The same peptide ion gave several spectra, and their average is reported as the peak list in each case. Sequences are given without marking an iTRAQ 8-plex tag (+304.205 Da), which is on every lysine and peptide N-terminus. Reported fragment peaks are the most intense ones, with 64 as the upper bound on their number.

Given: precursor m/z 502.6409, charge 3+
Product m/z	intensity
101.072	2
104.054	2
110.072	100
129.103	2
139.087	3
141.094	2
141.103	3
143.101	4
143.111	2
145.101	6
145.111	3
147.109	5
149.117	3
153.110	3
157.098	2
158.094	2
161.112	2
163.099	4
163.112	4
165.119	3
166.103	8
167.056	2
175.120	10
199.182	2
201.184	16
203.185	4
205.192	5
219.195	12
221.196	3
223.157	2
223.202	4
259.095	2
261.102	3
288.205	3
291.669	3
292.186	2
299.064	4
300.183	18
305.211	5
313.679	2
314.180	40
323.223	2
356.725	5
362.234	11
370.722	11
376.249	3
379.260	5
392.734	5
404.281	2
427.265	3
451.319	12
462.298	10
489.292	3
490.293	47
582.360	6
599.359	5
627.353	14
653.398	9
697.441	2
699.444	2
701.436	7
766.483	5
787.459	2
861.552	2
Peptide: GQHLLAMK, secure
Modifications: only the fixed ones | Share of listed intensity explained: 59% | Cleavages seen: 7 of 7 | Source protein: Universal stress protein E (uspE, P0AAC0) | Location: 223-230 | Taxon: Escherichia coli | Order not fixed by the main ion series: none
What each peak is: 101.07 = imm. Q; 104.05 = imm. M; 110.07 = imm. H; 305.21 = cleaved tag; 314.18 = b3++; 362.23 = b1+; 370.72 = b4++; 427.27 = b5++; 451.32 = y1+; 462.30 = a2+; 490.29 = b2+; 582.36 = y2+; 599.36 = a3+; 627.35 = b3+; 653.40 = y3+; 766.48 = y4+

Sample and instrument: The material is from Escherichia coli. Dissociation method: HCD.